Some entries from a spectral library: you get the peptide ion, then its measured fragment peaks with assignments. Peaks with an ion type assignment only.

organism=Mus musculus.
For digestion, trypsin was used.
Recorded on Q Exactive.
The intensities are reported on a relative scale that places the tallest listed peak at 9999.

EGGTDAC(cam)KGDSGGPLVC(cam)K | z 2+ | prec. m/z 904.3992
  129.102:3025 <y(1)-H2O>
  130.086:1079 <y(1)-NH3>
  133.043:1546 <C(cam) immonium>
  147.113:1566 <y(1)>
  169.060:511 <b(2)-H2O>
  183.149:953 <int. PL-CO>
  211.144:584 <int. PL>
  260.106:858 <int. VC(cam)>
  289.132:2231 <y(2)-H2O>
  290.116:1335 <y(2)-NH3>
  307.143:9999 <y(2)>
  327.130:879 <b(4)-H2O>
  406.211:2486 <y(3)>
  442.157:1424 <b(5)-H2O>
  513.193:917 <b(6)-H2O>
  531.203:485 <b(6)>
  616.347:783 <y(5)>
  673.367:545 <y(6)>
  674.818:644 <y(13)^2>
  730.390:722 <y(7)>
  817.422:950 <y(8)>
  839.876:706 <y(17)^2>
  895.392:636 <precursor-H2O^2>
  895.894:1288 <precursor-NH3^2>
  971.459:491 <y(10)-H2O>
  989.469:2199 <y(10)>
  991.374:519 <b(10)>
  1117.567:928 <y(11)>
  1174.436:706 <b(13)-H2O>
  1192.456:1322 <b(13)>
  1277.591:626 <y(12)>
  1348.626:542 <y(13)>
Assignment confidence: 99%